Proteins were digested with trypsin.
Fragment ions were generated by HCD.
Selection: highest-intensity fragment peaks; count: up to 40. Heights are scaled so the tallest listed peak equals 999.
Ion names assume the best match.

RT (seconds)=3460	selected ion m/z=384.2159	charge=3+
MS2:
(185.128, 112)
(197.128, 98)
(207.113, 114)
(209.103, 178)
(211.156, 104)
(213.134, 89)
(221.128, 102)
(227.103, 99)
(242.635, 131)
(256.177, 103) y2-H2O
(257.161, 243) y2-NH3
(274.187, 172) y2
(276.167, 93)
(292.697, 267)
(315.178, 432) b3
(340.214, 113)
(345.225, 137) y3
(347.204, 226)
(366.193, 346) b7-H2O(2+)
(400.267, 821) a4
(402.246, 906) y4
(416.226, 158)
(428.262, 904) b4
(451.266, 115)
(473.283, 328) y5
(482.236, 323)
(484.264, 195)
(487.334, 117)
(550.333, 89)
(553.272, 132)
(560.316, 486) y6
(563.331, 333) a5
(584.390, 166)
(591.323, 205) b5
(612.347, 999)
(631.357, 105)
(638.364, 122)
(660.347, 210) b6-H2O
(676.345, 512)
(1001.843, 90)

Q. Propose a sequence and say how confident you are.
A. RTGIYSAGAVR - 99%

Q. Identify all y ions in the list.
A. y2, y3, y4, y5 and y6.

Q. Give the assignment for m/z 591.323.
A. At m/z 591.323 the ion is b5, which denotes the first 5 residues (RTGIY), charge 1+.